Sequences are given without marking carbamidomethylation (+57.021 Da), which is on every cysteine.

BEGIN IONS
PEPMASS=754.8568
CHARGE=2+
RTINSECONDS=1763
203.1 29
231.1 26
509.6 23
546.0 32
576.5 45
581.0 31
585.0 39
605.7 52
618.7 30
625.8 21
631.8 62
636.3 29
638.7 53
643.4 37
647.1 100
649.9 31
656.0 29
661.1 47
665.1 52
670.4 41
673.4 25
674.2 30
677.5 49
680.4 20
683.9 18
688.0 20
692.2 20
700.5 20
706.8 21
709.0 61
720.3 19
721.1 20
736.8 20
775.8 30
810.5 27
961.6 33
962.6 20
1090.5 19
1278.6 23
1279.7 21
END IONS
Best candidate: TESTEADLNSTVNK
Confidence in the match: very likely, 90%
Molecular formula: C60H101N17O28
Theoretical neutral mass: 1507.7002 Da
Precursor mass error: -0.8 ppm
Matched intensity: 18%
Bond coverage: 4 of 13
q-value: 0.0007
Species: Arabidopsis thaliana
Observed mass: 1507.699 Da
Order not fixed by the main ion series: T1-E2, S3-T4, A6-D7, L8-K14
Identified fragments: 775.8: y(7), 961.6: y(9), 1090.5: y(10), 546.0: y(10)++, 1278.6: y(12), 231.1: b(2), 203.1: a(2), 962.6: y(9) 13C, 1279.7: y(12) 13C

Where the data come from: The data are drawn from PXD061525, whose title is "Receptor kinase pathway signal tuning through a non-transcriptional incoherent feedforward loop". The sample under study is from Arabidopsis thaliana. Sample details: treatment: CLE45 peptide; material: roots; dose: 20 nM; time: 3 h treatment; extract: anti-GFP immunoprecipitate, gel lane 15-250 kDa. For digestion, trypsin was used. The peptides were measured on Orbitrap Fusion. Fragments were measured at unit resolution, so match them within 0.5 m/z.